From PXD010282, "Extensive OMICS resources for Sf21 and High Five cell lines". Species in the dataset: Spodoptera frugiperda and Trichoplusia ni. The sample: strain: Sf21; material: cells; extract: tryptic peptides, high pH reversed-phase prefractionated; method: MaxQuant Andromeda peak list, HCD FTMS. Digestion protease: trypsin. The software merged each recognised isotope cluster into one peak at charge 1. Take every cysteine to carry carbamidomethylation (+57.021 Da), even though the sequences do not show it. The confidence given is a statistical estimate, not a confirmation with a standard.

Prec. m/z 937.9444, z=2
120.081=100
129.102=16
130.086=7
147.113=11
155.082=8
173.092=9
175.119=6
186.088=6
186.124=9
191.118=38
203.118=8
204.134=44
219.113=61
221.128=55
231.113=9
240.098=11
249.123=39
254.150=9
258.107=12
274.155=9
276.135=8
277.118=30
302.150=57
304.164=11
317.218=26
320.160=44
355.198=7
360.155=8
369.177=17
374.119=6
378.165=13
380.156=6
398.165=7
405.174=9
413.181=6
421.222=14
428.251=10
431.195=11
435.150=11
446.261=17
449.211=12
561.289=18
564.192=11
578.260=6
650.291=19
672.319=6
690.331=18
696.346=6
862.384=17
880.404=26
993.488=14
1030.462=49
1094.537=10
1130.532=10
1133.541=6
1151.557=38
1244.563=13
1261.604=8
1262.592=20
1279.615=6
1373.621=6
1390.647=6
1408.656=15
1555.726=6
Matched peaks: 120.081 [imm F], 129.102 [y(1)-H2O], 130.086 [y(1)-NH3], 147.113 [y(1)], 155.082 [int AT-H2O], 173.092 [int AT], 186.088 [int QG], 186.124 [y(2)-H2O], 191.118 [a(2)], 204.134 [y(2)], 219.113 [b(2)], 221.128 [int TF-CO], 231.113 [int TF-H2O], 240.098 [int EQ-H2O], 249.123 [int TF], 258.107 [int EQ], 277.118 [int FE], 302.150 [b(3)-H2O], 304.164 [int IW[+3.9949]], 317.218 [y(3)], 320.160 [b(3)], 360.155 [int TFE-H2O], 374.119 [int EDE], 378.165 [int TFE], 405.174 [int FEQ], 428.251 [y(4)-H2O], 435.150 [int W[+3.9949]ED], 446.261 [y(4)], 561.289 [y(5)], 564.192 [int W[+3.9949]EDE], 578.260 [b(5)-H2O], 672.319 [y(6)-H2O], 690.331 [y(6)], 880.404 [y(7)], 993.488 [y(8)], 1094.537 [y(9)], 1133.541 [y(10)-H2O], 1151.557 [y(10)], 1261.604 [y(11)-H2O], 1262.592 [y(11)-NH3], 1279.615 [y(11)], 1390.647 [y(12)-H2O], 1408.656 [y(12)], 1555.726 [y(13)]
Top candidate: FATFEQGTIW[+3.9949]EDELGK
Estimated probability: 0.90
Mods: oxidation to kynurenine on W10
Calculated mass: 1873.8734 Da
Precursor mass error: +0.4 ppm
Share of listed intensity explained: 79%
Cleavages seen: 14 of 15
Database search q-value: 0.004
Neutral mass: 1873.874 Da
Stretches of unproven order: F1-A2